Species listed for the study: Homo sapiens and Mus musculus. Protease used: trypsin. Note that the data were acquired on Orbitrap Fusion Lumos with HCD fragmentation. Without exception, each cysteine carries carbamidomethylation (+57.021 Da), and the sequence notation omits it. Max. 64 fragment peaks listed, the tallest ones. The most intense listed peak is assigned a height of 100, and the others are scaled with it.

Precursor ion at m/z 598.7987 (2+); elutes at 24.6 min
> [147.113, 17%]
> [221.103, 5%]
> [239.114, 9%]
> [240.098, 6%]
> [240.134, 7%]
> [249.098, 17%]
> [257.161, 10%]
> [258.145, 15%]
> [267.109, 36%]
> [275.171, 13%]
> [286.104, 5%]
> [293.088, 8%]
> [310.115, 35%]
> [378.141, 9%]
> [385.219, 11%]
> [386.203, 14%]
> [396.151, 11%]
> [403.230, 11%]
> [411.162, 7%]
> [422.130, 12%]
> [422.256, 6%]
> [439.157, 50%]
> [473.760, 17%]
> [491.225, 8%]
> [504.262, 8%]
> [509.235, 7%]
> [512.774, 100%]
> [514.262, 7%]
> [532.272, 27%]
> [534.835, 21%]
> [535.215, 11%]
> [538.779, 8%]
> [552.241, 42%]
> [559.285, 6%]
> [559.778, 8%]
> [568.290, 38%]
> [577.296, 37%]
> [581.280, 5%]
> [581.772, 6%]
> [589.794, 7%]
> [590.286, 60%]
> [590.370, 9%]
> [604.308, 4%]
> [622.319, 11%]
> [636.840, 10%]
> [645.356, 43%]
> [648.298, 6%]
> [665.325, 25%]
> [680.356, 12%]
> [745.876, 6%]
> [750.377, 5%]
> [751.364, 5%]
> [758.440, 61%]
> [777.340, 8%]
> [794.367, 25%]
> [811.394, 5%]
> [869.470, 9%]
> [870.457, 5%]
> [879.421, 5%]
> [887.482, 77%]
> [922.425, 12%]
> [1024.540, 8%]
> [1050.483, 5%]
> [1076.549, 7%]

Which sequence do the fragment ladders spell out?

Precursor (2+) at m/z 598.7987: neutral mass 1195.583 Da.

Stepping through the y ions from the C-terminus, beginning from water plus a proton (19.018):
y1 147.113: +128.095 = K
y2 275.171: +128.058 = Q
y3 403.230: +128.059 = Q
y4 532.272: +129.042 = E
y5 645.356: +113.084 = L/I
y6 758.440: +113.084 = L/I
y7 887.482: +129.042 = E
y8 1024.540: +137.058 = H
From: last y ion; to: whole peptide (MH+); difference: 172.05 = possibly D + G

Start at 1.007 (a proton) and follow the b series from the N-terminus:
b? 310.115: +309.108 = an open gap
b? 439.157: +129.042 = E
b? 552.241: +113.084 = L/I
b? 665.325: +113.084 = L/I
b? 794.367: +129.042 = E
b? 922.425: +128.058 = Q
b? 1050.483: +128.058 = Q
From the end of the b ladder to the whole peptide (MH+, less water): 128.10 = K

So far the sequence reads <gap 172.05>HELLEQQK, with masses in place of the unread parts. Each L may be isoleucine.

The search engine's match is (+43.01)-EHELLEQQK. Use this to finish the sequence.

172.05 Da is (+43.01)-E, whose residues add up to 172.048.
Total: 1195.583 Da calculated, 1195.583 Da from the precursor.

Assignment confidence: high, 90%
Annotated peaks: y1 147.113 | internal HE-CO 239.114 | internal HE-H2O 249.098 | y2-H2O 257.161 | y2-NH3 258.145 | internal HE 267.109 | y2 275.171 | b2 310.115 | y3-H2O 385.219 | y3-NH3 386.203 | y3 403.230 | a3 411.162 | b3 439.157 | y8-NH3(2+) 504.262 | y8(2+) 512.774 | y4-H2O 514.262 | y4 532.272 | b4 552.241 | parent-H2O(2+) 589.794 | parent-NH3(2+) 590.286 | y5 645.356 | b5 665.325 | y6 758.440 | b6 794.367 | y7-H2O 869.470 | y7-NH3 870.457 | y7 887.482 | b7 922.425 | y8 1024.540 | b8 1050.483